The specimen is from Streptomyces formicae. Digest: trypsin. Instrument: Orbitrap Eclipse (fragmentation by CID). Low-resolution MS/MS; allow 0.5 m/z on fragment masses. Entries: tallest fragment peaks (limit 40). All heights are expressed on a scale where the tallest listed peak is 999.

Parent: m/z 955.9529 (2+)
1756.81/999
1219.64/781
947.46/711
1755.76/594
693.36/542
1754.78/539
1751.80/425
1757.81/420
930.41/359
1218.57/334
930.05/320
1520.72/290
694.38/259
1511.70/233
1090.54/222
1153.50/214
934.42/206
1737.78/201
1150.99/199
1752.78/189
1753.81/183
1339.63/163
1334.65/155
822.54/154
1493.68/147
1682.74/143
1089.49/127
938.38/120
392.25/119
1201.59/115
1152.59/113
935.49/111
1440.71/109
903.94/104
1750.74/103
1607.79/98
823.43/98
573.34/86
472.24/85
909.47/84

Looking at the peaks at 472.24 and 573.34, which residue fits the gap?
With a residue mass of 101.05, threonine (T) matches the gap of 101.10.

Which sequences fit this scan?
[TMTpro]-SWDESGWWTAPER
Confidence: very high, 99%

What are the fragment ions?
693.36: b3, 1218.57: y10, 694.38: b3+i, 822.54: b4, 1089.49: y9, 938.38: a6, 392.25: b1, 1201.59: y10-NH3, 1152.59: b7, 1607.79: b11, 823.43: b4+i, 573.34: y5, 472.24: y4, 909.47: b5

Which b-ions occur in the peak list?
b1, b3, b4, b5, b7 and b11.

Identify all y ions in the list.
y4, y5, y9 and y10.

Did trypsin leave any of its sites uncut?
No missed sites.